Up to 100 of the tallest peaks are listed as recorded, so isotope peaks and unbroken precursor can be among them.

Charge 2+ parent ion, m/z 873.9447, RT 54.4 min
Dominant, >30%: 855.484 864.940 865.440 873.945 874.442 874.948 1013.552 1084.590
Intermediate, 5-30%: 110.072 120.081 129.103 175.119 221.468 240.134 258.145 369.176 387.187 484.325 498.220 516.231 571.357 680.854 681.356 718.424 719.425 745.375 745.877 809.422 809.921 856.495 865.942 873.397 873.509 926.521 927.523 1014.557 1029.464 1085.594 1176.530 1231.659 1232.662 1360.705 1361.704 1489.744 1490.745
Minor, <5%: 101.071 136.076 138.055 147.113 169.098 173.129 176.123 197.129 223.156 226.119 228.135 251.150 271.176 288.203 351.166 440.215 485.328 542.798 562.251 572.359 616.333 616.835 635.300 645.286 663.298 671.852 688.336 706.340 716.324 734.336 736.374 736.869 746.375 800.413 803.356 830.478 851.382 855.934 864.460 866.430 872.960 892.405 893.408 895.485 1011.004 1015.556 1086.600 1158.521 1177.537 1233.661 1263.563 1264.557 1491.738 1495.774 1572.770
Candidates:
#1 EKEEFASAHFSPVLR [very strong]
PTMs: none; Monoisotopic mass: 1745.8737 Da; Intensity explained: 87%; Backbone bonds with an ion: 13 of 14; From protein: Telomere length regulation protein TEL2 homolog (TELO2, Q9Y4R8); Protein positions: 50-64; Organism: Homo sapiens; Observed mass: 1745.875 Da; Residues whose order the peaks leave open: P12-V13
Peak assignments: 110.072: immonium H; 120.081: immonium F; 175.119: y1; 176.123: y1 M+1; 197.129: PV internal; 240.134: b2-18; 258.145: b2; 271.176: y2-17; 288.203: y2; 369.176: b3-18; 387.187: b3; 484.325: y4; 485.328: y4 M+1; 498.220: b4-18; 516.231: b4; 542.798: y10(2+); 571.357: y5; 572.359: y5 M+1; 616.333: y11(2+); 616.835: y11(2+) M+1; 635.300: a5; 645.286: b5-18; 663.298: b5; 671.852: y12-18(2+); 680.854: y12(2+); 681.356: y12(2+) M+1; 706.340: a6; 716.324: b6-18; 718.424: y6; 719.425: y6 M+1; 734.336: b6; 736.374: y13-18(2+); 736.869: y13-17(2+); 745.375: y13(2+); 745.877: y13(2+) M+1; 746.375: y13(2+) M+2; 800.413: y14-18(2+); 803.356: b7-18; 809.422: y14(2+); 809.921: y14(2+) M+1; 855.484: y7; 864.940: precursor-18(2+); 865.440: precursor-18(2+) M+1; 865.942: precursor-18(2+) M+2; 873.945: precursor(2+); 874.442: precursor(2+) M+1; 874.948: precursor(2+) M+2; 892.405: b8; 893.408: b8 M+1; 926.521: y8; 927.523: y8 M+1; 1013.552: y9; 1014.557: y9 M+1; 1015.556: y9 M+2; 1029.464: b9; 1084.590: y10; 1085.594: y10 M+1; 1086.600: y10 M+2; 1158.521: b10-18; 1176.530: b10; 1177.537: b10 M+1; 1231.659: y11; 1232.662: y11 M+1; 1233.661: y11 M+2; 1263.563: b11; 1264.557: b11 M+1; 1360.705: y12; 1361.704: y12 M+1; 1489.744: y13; 1490.745: y13 M+1; 1491.738: y13 M+2; 1572.770: b14

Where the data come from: Organism of origin: Homo sapiens. Experimental condition: material: bladder tissue; method: LC-MS/MS, Q Exactive HF. The digest was prepared with trypsin. The fragments were produced by HCD.